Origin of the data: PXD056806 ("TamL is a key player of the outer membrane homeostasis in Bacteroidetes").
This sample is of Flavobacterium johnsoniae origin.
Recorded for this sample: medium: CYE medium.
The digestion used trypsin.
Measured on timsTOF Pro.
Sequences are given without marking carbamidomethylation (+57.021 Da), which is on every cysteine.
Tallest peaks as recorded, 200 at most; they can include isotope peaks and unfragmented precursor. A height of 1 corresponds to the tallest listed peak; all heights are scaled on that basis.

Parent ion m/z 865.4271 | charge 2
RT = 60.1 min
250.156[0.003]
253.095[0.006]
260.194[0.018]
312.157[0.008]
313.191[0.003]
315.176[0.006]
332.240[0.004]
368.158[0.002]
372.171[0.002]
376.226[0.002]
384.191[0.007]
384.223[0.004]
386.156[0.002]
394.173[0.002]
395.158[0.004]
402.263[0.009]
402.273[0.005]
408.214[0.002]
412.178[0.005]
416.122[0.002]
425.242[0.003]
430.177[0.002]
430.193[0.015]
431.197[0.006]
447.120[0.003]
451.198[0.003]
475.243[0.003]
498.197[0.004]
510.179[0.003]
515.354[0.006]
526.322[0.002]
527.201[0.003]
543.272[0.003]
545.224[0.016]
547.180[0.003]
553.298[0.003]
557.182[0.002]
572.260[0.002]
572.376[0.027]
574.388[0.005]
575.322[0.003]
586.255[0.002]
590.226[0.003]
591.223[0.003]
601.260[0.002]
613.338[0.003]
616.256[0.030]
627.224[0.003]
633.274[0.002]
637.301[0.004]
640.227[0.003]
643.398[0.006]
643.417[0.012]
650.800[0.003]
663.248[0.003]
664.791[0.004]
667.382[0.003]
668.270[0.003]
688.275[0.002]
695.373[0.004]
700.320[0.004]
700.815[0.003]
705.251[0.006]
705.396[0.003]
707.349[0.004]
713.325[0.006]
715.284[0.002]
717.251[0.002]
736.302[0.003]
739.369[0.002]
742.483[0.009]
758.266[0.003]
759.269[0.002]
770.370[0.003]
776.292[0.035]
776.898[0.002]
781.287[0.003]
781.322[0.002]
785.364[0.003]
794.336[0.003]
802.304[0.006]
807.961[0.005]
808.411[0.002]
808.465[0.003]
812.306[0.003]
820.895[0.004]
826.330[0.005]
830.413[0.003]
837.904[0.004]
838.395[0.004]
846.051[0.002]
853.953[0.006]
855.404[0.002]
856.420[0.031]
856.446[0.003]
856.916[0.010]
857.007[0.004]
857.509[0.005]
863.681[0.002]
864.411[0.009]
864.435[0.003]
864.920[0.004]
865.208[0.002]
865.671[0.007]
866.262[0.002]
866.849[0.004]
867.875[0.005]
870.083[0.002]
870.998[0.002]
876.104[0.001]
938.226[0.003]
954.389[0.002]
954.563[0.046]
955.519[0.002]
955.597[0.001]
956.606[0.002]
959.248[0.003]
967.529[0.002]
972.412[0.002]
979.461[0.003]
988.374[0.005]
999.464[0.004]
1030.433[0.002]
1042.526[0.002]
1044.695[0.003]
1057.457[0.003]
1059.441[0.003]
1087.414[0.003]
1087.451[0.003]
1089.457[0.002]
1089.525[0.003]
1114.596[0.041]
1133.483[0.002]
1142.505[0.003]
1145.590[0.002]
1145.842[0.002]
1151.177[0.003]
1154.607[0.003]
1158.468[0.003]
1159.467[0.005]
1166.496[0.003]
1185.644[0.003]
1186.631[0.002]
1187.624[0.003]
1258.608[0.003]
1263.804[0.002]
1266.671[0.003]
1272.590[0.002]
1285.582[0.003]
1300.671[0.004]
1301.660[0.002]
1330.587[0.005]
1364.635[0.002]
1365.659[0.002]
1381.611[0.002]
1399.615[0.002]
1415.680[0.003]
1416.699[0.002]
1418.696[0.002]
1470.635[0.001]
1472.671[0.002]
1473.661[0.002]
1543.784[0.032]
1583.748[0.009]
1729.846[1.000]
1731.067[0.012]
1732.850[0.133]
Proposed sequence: ADKDDACPDVAGLAALK
ID confidence: 0.99
Modified residues: only the fixed ones; Molecular formula: C72H120N20O27S; Calculated monoisotopic mass: 1728.8352 Da; Mass error: +2.5 ppm; Matched intensity: 73%; Neutral mass: 1728.840 Da; Specificity: one end was not made by the enzyme; Order not shown by the fragments: A1-D2
Marked peaks:
parent: 1729.846
y(10): 954.563
y(11): 1114.596
b(7): 776.292
y(15): 1543.784
parent-H2O^2+: 856.420
b(6): 616.256
y(6): 572.376
y(2): 260.194
b(5): 545.224
b(4): 430.193
y(7): 643.417
parent-H2O^2+ isotope: 856.916
y(8): 742.483
b(16): 1583.748
PDV internal: 312.157
y(5): 515.354
b(4) isotope: 431.197
y(4): 402.273
b(4)-H2O: 412.178
y(9): 857.509
b(9): 988.374
y(16)-H2O^2+: 820.895
b(13)^2+: 664.791
b(14)^2+: 700.320
y(13): 1300.671
PDVAGL internal: 553.298
b(11): 1158.468
b(10): 1087.451
b(7)-H2O: 758.266
y(12): 1185.644
y(14): 1415.680
a(10): 1059.441
b(14)-H2O: 1381.611
b(14): 1399.615
b(7)-H2O isotope: 759.269
b(15): 1470.635